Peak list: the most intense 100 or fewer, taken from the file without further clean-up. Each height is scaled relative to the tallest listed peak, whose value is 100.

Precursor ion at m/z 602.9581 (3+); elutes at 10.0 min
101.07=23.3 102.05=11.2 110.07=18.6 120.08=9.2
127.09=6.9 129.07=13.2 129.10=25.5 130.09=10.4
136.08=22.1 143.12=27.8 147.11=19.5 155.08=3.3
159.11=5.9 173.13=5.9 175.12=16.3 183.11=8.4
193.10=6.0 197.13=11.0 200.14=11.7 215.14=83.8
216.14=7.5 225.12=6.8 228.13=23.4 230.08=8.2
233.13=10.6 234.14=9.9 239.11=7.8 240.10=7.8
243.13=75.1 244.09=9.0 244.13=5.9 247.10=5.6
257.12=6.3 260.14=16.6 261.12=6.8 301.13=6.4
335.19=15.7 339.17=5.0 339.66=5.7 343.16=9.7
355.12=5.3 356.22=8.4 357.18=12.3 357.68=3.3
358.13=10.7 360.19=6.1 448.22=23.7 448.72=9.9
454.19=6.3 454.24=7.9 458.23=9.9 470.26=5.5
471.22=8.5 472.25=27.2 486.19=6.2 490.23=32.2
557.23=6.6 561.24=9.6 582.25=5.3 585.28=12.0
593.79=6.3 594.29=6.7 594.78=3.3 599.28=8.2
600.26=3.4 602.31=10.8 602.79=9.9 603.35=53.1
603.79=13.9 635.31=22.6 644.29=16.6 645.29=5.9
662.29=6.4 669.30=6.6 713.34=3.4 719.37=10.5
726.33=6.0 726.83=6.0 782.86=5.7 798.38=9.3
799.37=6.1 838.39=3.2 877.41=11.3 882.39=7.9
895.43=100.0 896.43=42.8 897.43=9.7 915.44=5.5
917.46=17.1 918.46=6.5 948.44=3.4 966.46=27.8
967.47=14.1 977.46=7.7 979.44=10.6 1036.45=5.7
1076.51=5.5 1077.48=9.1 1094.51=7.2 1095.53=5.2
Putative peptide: IEINDQQAPYYHTSK (99%)
Share of listed intensity explained: 66% | Bond coverage: 13 of 14 | From protein: DUF4460 domain-containing protein (DDB_G0277327, Q86K67) | Organism: Dictyostelium discoideum
Peak labels:
imm. Q	101.07
imm. E	102.05
imm. H	110.07
y1-18	129.10
y1-17	130.09
imm. Y	136.08
y1	147.11
internal IN-28	200.14
a2	215.14
a2 13C	216.14
b2-18	225.12
internal IN	228.13
internal ND	230.08
internal PY-28	233.13
y2	234.14
internal HT	239.11
b2	243.13
internal DQ	244.09
b2 13C	244.13
internal QQ	257.12
internal PY	261.12
internal YH	301.13
y3	335.19
internal EIN-18	339.17
internal IND	343.16
b3	356.22
internal EIN	357.18
internal NDQ	358.13
y7^2	448.22
y7^2 13C	448.72
y4-18	454.24
b4	470.26
internal INDQ	471.22
y4	472.25
internal NDQQ	486.19
internal PYYH	561.24
b5	585.28
y5	635.31
internal PYYHT	662.29
y11^2	669.30
b6	713.34
y12^2	726.33
y13^2	782.86
y6	798.38
y6 13C	799.37
y14-18^2	838.39
y7-18	877.41
y7	895.43
y7 13C	896.43
y7 13C2	897.43
y8-18	948.44
y8	966.46
y8 13C	967.47
y9-18	1076.51
y9-17	1077.48
y9	1094.51

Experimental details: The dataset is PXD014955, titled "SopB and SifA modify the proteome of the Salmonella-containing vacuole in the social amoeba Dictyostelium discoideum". Species listed for the study: Dictyostelium discoideum and Salmonella enterica subsp. enterica serovar Typhimurium str. 14028S. Sample details: fraction: gel slice 3. Digest: trypsin. The peptide ions were fragmented by HCD; the mass spectrometer was Q Exactive.